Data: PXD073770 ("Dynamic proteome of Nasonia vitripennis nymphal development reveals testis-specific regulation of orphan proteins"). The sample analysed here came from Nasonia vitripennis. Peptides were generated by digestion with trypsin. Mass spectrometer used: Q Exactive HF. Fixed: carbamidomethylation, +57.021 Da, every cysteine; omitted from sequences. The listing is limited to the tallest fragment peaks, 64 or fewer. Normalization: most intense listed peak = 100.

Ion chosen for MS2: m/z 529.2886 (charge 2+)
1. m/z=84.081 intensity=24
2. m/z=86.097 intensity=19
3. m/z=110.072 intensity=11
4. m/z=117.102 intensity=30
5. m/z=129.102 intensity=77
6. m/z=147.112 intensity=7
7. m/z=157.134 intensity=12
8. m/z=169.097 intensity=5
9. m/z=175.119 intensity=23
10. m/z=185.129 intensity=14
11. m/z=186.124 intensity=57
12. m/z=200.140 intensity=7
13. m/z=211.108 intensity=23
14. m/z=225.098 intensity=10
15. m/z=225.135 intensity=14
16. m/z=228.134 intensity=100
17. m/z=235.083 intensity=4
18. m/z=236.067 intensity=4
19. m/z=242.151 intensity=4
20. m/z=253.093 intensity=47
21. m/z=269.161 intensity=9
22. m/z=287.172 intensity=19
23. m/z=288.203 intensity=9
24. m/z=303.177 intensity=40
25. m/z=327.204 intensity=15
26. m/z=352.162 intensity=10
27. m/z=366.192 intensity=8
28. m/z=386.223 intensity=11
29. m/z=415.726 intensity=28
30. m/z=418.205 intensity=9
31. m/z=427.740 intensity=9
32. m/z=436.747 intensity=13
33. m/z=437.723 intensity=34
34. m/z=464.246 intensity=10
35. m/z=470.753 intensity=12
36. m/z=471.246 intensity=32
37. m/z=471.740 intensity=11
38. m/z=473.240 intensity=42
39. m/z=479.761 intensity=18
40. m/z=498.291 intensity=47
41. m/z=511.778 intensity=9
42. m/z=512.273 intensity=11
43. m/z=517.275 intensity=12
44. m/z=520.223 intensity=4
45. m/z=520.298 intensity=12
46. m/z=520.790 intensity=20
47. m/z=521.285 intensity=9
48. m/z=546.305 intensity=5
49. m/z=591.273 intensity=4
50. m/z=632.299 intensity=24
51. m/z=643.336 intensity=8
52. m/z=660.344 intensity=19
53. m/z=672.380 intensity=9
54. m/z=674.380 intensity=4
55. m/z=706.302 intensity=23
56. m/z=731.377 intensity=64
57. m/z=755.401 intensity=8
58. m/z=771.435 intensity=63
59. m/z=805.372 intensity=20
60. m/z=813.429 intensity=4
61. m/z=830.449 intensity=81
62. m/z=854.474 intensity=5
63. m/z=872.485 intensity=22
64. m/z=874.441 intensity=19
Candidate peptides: {"VQVANKDGAR": "99%"}
PTMs: none | Matched intensity: 40% | Cleavages seen: 8 of 9 | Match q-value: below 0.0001 | Precursor neutral mass: 1056.563 Da | Order taken from the database: G8-A9
Fragment ions:
175.119,y1
303.177,y3
418.205,y4
546.305,y5
660.344,y6
731.377,y7
366.192,y7²⁺
830.449,y8
415.726,y8²⁺
479.761,y9²⁺
228.134,b2
327.204,b3
512.273,b5
755.401,b7
813.429,y8-NH3
470.753,y9-H2O²⁺
471.246,y9-NH3²⁺
211.108,b2-NH3
200.140,a2
84.081,imm K-NH3